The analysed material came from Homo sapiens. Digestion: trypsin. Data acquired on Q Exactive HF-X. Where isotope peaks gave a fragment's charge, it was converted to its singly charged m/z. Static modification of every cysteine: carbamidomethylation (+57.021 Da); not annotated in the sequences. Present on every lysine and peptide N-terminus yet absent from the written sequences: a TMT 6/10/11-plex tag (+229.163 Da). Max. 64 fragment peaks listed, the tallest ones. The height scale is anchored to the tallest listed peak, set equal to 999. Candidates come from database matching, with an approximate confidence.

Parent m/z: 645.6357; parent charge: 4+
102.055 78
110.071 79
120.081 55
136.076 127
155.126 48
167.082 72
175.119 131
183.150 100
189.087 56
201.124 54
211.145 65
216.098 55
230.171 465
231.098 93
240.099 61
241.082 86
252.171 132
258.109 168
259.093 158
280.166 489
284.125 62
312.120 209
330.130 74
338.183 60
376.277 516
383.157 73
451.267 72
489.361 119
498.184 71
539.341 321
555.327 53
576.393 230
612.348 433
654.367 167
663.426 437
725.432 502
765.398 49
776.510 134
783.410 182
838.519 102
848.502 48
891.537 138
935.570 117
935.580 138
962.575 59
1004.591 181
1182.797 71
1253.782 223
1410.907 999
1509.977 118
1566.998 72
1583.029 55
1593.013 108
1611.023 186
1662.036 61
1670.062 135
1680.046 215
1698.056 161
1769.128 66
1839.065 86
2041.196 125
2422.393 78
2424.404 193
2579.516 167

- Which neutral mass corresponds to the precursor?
  Evaluating 4 × (m/z − 1.00728) gives 2578.514 Da.

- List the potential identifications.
  1) TKHKLDVTSVEDYK, probability 0.99

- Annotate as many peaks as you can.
  1410.907 → b_6
376.277 → y_1
230.171 → tag ion
539.341 → y_2
1680.046 → b_9-H2O
1611.023 → b_8
783.410 → y_4
654.367 → y_3
2579.516 → prec
1698.056 → b_9
1670.062 → a_9
136.076 → immonium Y
2041.196 → b_12
1509.977 → b_7
1593.013 → b_8-H2O
110.071 → immonium H
102.055 → immonium E
1182.797 → b_4
1583.029 → a_8
765.398 → y_4-H2O